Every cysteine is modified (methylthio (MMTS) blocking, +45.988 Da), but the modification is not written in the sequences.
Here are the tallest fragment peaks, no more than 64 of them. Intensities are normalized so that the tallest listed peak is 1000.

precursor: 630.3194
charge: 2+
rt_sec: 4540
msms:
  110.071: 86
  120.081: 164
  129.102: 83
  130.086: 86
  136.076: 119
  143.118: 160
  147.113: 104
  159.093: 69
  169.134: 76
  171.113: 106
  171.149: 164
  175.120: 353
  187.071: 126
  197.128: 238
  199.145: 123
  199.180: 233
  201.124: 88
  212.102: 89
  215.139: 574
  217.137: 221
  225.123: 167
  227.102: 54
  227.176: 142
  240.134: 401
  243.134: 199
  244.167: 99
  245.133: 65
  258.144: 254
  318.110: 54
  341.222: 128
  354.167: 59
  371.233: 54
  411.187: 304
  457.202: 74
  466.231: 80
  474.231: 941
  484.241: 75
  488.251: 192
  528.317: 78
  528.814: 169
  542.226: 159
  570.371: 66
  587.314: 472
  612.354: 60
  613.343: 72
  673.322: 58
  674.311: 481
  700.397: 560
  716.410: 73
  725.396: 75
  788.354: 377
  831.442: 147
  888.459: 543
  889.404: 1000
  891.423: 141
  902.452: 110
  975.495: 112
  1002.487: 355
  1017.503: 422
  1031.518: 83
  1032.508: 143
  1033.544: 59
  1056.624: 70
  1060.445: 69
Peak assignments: y1 175.120 | y4 474.231 | y5 587.314 | y6 700.397 | y7 831.442 | y8 888.459 | y9 1017.503 | b2 243.134 | b6 673.322 | y4-NH3 457.202 | b2-H2O 225.123 | b3-H2O 354.167 | b4-H2O 411.187 | b5-H2O 542.226 | a2 215.139 | int EG 187.071 | int LL-CO 199.180 | int ML-CO 217.137 | int LL 227.176 | int ML 245.133 | int EGM 318.110
Best hit: ELEGMLLPSDR, secure, 99%
Modified residues: none; Matched intensity: 47%; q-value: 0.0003; Measured neutral mass: 1258.624 Da; Order not shown by the fragments: E1-L2, P8-D10

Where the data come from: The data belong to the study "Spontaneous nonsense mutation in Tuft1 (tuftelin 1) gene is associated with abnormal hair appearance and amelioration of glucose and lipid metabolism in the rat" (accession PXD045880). Species sampled: Rattus norvegicus. Experimental condition: strain: BXH6 recombinant inbred; material: liver; genotype: Tuft1 nonsense mutant. The sample was digested using trypsin. Instrument: Orbitrap Exploris 480 (fragmentation by HCD).